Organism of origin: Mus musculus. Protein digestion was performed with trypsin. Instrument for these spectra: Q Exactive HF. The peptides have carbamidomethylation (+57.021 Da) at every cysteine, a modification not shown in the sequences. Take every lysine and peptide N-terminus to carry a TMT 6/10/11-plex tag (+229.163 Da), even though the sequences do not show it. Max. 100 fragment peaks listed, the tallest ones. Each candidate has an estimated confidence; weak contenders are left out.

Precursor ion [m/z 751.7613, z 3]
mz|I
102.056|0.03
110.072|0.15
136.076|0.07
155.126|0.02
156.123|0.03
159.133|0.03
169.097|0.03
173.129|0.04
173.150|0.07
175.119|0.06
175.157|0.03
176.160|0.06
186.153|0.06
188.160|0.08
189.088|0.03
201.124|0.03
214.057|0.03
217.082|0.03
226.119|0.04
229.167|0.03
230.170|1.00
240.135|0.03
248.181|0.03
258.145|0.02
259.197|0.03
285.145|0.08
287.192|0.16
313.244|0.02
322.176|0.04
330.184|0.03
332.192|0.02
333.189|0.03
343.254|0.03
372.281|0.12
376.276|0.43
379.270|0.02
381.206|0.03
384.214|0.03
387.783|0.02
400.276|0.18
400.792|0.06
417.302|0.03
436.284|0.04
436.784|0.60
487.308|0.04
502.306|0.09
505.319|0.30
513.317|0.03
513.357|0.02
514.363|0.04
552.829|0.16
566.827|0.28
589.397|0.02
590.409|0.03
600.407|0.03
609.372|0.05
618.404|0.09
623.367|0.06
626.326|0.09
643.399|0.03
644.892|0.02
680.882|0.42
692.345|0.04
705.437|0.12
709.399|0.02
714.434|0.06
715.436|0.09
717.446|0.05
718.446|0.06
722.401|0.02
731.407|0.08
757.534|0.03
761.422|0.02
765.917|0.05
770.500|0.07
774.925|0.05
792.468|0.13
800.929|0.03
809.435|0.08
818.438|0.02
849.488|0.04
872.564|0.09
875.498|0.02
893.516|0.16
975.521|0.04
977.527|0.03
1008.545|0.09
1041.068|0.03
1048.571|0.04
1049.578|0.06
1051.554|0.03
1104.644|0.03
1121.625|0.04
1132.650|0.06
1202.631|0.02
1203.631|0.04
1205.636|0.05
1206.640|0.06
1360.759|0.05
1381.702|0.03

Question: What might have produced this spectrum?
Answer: GLKDMELDTSSIEK
ID confidence: firm, 99%
Alternatives: none found

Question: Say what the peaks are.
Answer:
| m/z | ion |
|---|---|
| 376.28 | y1 |
| 505.32 | y2 |
| 618.40 | y3 |
| 705.44 | y4 |
| 792.47 | y5 |
| 893.52 | y6 |
| 1008.55 | y7 |
| 1121.63 | y8 |
| 1381.70 | y10 |
| 287.19 | b1 |
| 400.28 | b2 |
| 757.53 | b3 |
| 379.27 | b3++ |
| 872.56 | b4 |
| 436.78 | b4++ |
| 502.31 | b5++ |
| 1132.65 | b6 |
| 566.83 | b6++ |
| 623.37 | b7++ |
| 1360.76 | b8 |
| 680.88 | b8++ |
| 731.41 | b9++ |
| 774.93 | b10++ |
| 818.44 | b11++ |
| 487.31 | y2-H2O |
| 875.50 | y6-H2O |
| 722.40 | b9-H2O++ |
| 765.92 | b10-H2O++ |
| 809.44 | b11-H2O++ |
| 259.20 | a1 |
| 372.28 | a2 |
| 1104.64 | a6 |
| 173.13 | SI-CO internal |
| 189.09 | TS internal |
| 201.12 | SI internal |
| 217.08 | DT internal |
| 102.06 | immonium E |
| 230.17 | tag ion |

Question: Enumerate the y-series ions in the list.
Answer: y1, y2, y3, y4, y5, y6, y7, y8 and y10.

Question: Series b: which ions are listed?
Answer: b1, b2, b3, b4, b5, b6, b7, b8, b9, b10 and b11.